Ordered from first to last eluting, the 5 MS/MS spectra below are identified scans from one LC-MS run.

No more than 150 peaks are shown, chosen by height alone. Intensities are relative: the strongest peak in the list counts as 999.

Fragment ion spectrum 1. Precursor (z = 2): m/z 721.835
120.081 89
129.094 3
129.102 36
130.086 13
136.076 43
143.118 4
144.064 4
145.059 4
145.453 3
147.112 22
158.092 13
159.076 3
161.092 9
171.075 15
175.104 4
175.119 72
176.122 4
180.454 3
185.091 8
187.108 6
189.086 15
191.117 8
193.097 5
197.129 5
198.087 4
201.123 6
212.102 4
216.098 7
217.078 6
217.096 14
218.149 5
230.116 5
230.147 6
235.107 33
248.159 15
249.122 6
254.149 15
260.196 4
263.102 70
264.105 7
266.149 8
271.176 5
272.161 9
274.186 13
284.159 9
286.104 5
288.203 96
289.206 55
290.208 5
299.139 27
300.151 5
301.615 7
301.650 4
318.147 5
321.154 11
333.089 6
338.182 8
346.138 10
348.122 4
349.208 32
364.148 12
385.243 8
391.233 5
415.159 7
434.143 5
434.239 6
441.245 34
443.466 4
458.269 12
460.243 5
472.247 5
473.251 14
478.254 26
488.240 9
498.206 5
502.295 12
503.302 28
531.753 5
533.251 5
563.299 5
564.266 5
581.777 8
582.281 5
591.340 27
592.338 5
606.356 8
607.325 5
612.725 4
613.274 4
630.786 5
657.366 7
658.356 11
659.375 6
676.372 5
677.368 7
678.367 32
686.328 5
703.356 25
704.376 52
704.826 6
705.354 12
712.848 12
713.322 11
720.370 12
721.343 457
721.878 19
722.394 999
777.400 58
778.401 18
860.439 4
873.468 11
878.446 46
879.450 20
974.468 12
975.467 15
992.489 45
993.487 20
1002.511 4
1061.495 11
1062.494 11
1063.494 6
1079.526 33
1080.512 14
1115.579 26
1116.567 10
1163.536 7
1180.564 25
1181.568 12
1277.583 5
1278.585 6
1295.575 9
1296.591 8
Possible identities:
  FDTSNTGELETTK (confidence 99%)
Elemental formula: C60H95N15O26
Monoisotopic mass: 1441.6573 Da
Share of listed intensity explained: 27%
Ion assignments: {"120.081": "F immonium", "129.102": "y1-H2O", "130.086": "y1-NH3", "147.112": "y1", "159.076": "TG internal", "161.092": "TS-CO internal", "171.075": "TS-H2O internal", "189.086": "TS internal", "198.087": "NT-H2O internal", "216.098": "NT internal", "230.147": "y2-H2O", "235.107": "a2", "248.159": "y2", "263.102": "b2", "264.105": "b2 M+1", "346.138": "b3-H2O", "349.208": "y3", "364.148": "b3", "460.243": "y4-H2O", "478.254": "y4", "488.240": "y9-NH3^2", "531.753": "y10-NH3^2", "581.777": "y11-H2O^2", "582.281": "y11-H2O^2 M+1", "591.340": "y5", "592.338": "y5 M+1", "703.356": "y6-NH3", "713.322": "parent-NH3^2", "777.400": "y7", "778.401": "y7 M+1", "860.439": "y8-H2O", "878.446": "y8", "879.450": "y8 M+1", "974.468": "y9-H2O", "975.467": "y9-NH3", "992.489": "y9", "993.487": "y9 M+1", "1061.495": "y10-H2O", "1062.494": "y10-H2O M+1", "1063.494": "y10-H2O M+2", "1079.526": "y10", "1163.536": "y11-NH3", "1180.564": "y11", "1181.568": "y11 M+1", "1277.583": "y12-H2O", "1278.585": "y12-NH3", "1295.575": "y12"}

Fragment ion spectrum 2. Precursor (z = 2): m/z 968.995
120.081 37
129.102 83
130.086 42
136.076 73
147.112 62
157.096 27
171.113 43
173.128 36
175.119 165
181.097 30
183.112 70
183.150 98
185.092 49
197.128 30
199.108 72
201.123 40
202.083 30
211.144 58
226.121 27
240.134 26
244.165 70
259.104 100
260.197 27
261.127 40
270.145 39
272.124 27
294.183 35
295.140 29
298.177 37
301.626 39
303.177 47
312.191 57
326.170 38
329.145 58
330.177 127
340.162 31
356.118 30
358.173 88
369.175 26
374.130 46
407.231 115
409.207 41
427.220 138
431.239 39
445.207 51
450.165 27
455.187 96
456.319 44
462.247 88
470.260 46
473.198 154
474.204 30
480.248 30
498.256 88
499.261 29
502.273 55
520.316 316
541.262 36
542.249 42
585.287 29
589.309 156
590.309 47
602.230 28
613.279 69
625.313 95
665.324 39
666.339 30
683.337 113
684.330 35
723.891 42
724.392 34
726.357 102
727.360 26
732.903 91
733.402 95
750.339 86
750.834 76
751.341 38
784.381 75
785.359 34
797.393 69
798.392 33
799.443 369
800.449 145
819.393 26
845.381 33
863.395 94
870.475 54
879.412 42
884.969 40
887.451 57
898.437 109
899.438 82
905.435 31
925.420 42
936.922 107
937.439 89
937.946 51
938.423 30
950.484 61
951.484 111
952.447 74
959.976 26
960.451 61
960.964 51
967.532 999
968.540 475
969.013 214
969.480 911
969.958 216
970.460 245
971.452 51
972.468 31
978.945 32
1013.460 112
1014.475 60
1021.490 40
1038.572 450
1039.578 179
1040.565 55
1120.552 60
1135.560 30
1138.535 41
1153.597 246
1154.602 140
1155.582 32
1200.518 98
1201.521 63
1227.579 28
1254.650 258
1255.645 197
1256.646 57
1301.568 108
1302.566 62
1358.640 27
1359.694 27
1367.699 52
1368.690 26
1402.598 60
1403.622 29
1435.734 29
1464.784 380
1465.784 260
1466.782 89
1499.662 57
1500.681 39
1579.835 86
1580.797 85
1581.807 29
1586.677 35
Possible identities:
  SGGGVDPLTDAPAPISAQQR (confidence 99%)
Elemental formula: C81H133N25O30
Monoisotopic mass: 1935.9650 Da
Share of listed intensity explained: 42%
Ion assignments: {"129.102": "GV-CO internal", "157.096": "GV internal", "173.128": "IS-CO internal", "175.119": "y1", "183.112": "IS-H2O internal", "183.150": "PL-CO internal", "201.123": "IS internal", "202.083": "b3", "211.144": "PL internal", "240.134": "APA internal", "259.104": "b4", "272.124": "GVD internal", "294.183": "PLT-H2O internal", "298.177": "PIS internal", "303.177": "y2", "312.191": "PLT internal", "326.170": "DPL internal", "329.145": "GGVD internal", "330.177": "a5", "340.162": "b5-H2O", "358.173": "b5", "369.175": "GVDP internal", "427.220": "DPLT internal", "431.239": "y3", "445.207": "a6", "455.187": "b6-H2O", "473.198": "b6", "474.204": "b6 M+1", "498.256": "PLTDA internal", "499.261": "PLTDA internal M+1", "502.273": "y4", "589.309": "y5", "590.309": "y5 M+1", "665.324": "b8-H2O", "683.337": "b8", "723.891": "y14-H2O^2", "724.392": "y14-H2O^2 M+1", "732.903": "y14^2", "733.402": "y14^2 M+1", "784.381": "b9", "799.443": "y7", "800.449": "y7 M+1", "870.475": "y8", "952.447": "b11-H2O", "959.976": "parent-H2O^2", "1038.572": "y10", "1039.578": "y10 M+1", "1138.535": "b13", "1153.597": "y11", "1154.602": "y11 M+1", "1254.650": "y12", "1255.645": "y12 M+1", "1256.646": "y12 M+2", "1464.784": "y14", "1465.784": "y14 M+1", "1466.782": "y14 M+2", "1579.835": "y15"}

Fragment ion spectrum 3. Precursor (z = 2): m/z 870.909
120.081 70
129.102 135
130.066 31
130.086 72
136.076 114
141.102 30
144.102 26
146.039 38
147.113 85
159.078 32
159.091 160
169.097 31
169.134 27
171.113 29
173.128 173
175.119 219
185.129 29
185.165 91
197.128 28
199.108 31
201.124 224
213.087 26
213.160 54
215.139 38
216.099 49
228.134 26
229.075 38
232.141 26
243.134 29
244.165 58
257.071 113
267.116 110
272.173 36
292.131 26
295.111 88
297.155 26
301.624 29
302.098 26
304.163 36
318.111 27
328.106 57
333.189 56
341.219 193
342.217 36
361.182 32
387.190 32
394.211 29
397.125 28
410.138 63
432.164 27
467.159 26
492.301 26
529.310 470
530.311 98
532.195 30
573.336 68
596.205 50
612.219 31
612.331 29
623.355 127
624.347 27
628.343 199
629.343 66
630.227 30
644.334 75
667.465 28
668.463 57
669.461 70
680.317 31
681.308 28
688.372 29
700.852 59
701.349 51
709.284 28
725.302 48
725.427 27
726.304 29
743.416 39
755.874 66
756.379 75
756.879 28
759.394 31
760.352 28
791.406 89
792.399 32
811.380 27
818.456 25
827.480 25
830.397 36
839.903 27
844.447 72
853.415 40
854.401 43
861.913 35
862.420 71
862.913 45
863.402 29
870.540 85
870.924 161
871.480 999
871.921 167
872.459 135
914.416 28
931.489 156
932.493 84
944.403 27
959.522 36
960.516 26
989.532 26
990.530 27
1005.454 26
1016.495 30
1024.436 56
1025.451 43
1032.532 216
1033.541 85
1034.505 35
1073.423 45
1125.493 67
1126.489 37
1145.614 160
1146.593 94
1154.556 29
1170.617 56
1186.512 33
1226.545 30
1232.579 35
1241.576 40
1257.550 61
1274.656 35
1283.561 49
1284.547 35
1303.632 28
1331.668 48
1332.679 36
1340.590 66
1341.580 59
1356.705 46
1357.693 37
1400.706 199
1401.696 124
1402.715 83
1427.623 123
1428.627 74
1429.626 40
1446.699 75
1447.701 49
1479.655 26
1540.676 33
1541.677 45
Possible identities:
  M[+15.9949]FDGELTSTVDPVTGR (confidence 99%)
Elemental formula: C73H117N19O28S
Monoisotopic mass: 1739.8036 Da
Share of listed intensity explained: 25%
Ion assignments: {"120.081": "F immonium", "175.119": "y1", "232.141": "y2", "267.116": "a2", "295.111": "b2", "302.098": "DGE internal", "333.189": "y3", "410.138": "b3", "467.159": "b4", "529.310": "y5", "530.311": "y5 M+1", "596.205": "b5", "644.334": "y6", "709.284": "b6", "844.447": "y8", "861.913": "parent-H2O^2", "862.420": "parent-H2O^2 M+1", "931.489": "y9", "932.493": "y9 M+1", "1032.532": "y10", "1033.541": "y10 M+1", "1145.614": "y11", "1274.656": "y12", "1331.668": "y13", "1332.679": "y13 M+1", "1446.699": "y14", "1447.701": "y14 M+1"}

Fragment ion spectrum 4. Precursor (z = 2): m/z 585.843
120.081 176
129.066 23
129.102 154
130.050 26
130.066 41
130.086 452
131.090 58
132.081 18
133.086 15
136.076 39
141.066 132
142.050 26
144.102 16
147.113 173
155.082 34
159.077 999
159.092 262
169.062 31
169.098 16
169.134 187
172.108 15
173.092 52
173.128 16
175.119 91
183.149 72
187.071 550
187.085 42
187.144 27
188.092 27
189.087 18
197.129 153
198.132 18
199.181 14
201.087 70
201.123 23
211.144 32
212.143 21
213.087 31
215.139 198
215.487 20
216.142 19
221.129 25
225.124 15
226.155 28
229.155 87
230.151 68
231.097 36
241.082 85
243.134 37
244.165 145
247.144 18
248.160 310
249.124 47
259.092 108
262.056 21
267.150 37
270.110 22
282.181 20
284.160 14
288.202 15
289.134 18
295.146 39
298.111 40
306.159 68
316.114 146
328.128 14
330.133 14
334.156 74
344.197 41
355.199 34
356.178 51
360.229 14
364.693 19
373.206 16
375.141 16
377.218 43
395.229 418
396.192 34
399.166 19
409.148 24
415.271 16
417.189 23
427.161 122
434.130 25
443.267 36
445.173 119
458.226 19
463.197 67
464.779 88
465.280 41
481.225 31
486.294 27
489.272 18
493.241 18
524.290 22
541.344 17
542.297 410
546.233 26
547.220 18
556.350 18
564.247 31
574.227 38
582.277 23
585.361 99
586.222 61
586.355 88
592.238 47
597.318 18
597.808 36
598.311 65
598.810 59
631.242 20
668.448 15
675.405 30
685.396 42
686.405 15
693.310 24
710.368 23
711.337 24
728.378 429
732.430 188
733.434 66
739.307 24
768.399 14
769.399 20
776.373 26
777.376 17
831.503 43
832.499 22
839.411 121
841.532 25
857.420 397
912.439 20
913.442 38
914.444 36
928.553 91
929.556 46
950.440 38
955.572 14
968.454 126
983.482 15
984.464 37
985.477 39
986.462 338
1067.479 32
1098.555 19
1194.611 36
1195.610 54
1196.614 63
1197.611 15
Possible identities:
  EIPVFVLEPK (confidence 99%)
Elemental formula: C57H91N11O15
Monoisotopic mass: 1169.6696 Da
Share of listed intensity explained: 20%
Ion assignments: {"120.081": "F immonium", "129.102": "y1-H2O", "130.086": "y1-NH3", "131.090": "y1-NH3 M+1", "147.113": "y1", "215.139": "a2", "216.142": "a2 M+1", "225.124": "b2-H2O", "226.155": "y2-H2O", "243.134": "b2", "244.165": "y2", "355.199": "y3-H2O", "356.178": "y3-NH3", "373.206": "y3", "464.779": "y8^2", "465.280": "y8^2 M+1", "486.294": "y4", "685.396": "b6", "686.405": "b6 M+1", "732.430": "y6", "733.434": "y6 M+1", "831.503": "y7", "832.499": "y7 M+1", "928.553": "y8", "929.556": "y8 M+1"}
Probably co-isolated: DAEEWFFTK (2+, m/z 586.77): b2 187.071, y2 248.160, b3 316.114, y3 395.229, y4 542.297, b5 631.242, y5 728.378, y6 857.420, y7 986.462

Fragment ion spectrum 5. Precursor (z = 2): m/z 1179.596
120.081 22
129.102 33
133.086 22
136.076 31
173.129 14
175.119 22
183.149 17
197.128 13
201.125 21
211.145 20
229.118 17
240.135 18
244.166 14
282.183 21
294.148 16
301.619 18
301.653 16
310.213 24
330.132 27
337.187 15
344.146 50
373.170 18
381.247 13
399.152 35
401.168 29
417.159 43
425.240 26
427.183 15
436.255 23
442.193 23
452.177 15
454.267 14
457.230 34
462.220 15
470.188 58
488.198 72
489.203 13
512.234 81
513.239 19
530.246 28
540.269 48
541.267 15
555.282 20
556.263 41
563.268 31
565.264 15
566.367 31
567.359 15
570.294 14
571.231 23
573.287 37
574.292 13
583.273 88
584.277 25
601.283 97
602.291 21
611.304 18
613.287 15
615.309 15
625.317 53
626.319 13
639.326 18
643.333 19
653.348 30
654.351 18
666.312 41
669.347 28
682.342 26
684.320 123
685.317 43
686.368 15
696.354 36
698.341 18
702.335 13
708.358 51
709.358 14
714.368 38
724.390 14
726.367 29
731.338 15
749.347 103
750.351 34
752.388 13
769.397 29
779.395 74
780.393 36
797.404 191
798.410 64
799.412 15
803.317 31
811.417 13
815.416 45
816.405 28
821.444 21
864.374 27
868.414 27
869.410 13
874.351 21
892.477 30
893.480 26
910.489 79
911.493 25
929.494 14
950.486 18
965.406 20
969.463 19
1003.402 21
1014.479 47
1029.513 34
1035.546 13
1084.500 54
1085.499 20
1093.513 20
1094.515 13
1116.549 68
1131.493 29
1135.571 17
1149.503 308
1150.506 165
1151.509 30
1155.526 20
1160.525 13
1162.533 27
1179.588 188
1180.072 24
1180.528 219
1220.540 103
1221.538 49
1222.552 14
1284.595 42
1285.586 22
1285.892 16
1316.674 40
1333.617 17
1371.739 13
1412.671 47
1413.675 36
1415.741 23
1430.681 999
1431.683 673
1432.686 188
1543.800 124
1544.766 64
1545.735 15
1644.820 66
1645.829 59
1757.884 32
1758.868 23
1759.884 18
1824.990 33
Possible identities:
  ASVDDILTIPLAPSTDWTDAEK (confidence 99%)
Elemental formula: C104H164N24O38
Monoisotopic mass: 2357.1638 Da
Share of listed intensity explained: 62%
Ion assignments: {"129.102": "y1-H2O", "183.149": "IP-CO internal", "201.125": "DI-CO internal", "211.145": "IP internal", "229.118": "DI internal", "240.135": "b3-H2O", "282.183": "PLA internal", "330.132": "VDD internal", "344.146": "DDI internal", "373.170": "b4", "401.168": "PSTD internal", "417.159": "SVDD internal", "457.230": "DDIL internal", "462.220": "y4", "470.188": "b5-H2O", "488.198": "b5", "489.203": "b5 M+1", "563.268": "y5", "573.287": "a6", "574.292": "a6 M+1", "583.273": "b6-H2O", "584.277": "b6-H2O M+1", "601.283": "b6", "602.291": "b6 M+1", "686.368": "a7", "696.354": "b7-H2O", "714.368": "b7", "731.338": "y6-H2O", "749.347": "y6", "750.351": "y6 M+1", "797.404": "b8-H2O", "798.410": "b8-H2O M+1", "799.412": "b8-H2O M+2", "815.416": "b8", "864.374": "y7", "910.489": "b9-H2O", "911.493": "b9-H2O M+1", "1131.493": "y10-H2O", "1135.571": "y21-NH3^2", "1149.503": "y10", "1150.506": "y10 M+1", "1151.509": "y10 M+2", "1179.588": "parent^2", "1220.540": "y11", "1221.538": "y11 M+1", "1222.552": "y11 M+2", "1333.617": "y12", "1412.671": "y13-H2O", "1413.675": "y13-H2O M+1", "1430.681": "y13", "1431.683": "y13 M+1", "1432.686": "y13 M+2", "1644.820": "y15", "1645.829": "y15 M+1", "1757.884": "y16"}

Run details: Digestion enzyme: trypsin. Fragmentation by HCD; spectra measured on Q Exactive HF.